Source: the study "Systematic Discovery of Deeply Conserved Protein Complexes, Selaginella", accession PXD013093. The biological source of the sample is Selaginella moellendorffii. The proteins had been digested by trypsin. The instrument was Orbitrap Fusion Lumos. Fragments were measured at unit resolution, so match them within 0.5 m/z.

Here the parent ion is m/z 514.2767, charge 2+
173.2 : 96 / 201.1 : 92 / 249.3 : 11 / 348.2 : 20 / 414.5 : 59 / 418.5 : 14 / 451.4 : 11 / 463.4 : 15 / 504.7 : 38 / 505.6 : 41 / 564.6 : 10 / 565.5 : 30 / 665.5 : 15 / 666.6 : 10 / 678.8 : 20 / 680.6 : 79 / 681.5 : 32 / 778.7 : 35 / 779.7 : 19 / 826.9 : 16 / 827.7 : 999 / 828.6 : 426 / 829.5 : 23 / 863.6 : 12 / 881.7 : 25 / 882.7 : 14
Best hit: SIFDFSAIK
Assignment confidence: confident, 99%
Modified residues: none
Chemical formula: C49H74N10O14
Calculated mass: 1026.5386 Da
Precursor error: +0.2 ppm
Explained intensity: 90%
Cleavages seen: 4 of 8
Fragment assignments:
173.2 : 96 "a2" / 201.1 : 92 "b2" / 249.3 : 11 "none" / 348.2 : 20 "b3" / 414.5 : 59 "y7^2" / 418.5 : 14 "none" / 451.4 : 11 "none" / 463.4 : 15 "b4" / 504.7 : 38 "none" / 505.6 : 41 "precursor-18^2" / 564.6 : 10 "none" / 565.5 : 30 "y5" / 665.5 : 15 "none" / 666.6 : 10 "none" / 678.8 : 20 "none" / 680.6 : 79 "y6" / 681.5 : 32 "y6+i" / 778.7 : 35 "none" / 779.7 : 19 "none" / 826.9 : 16 "none" / 827.7 : 999 "y7" / 828.6 : 426 "y7+i" / 829.5 : 23 "none" / 863.6 : 12 "b8-18" / 881.7 : 25 "b8" / 882.7 : 14 "b8+i"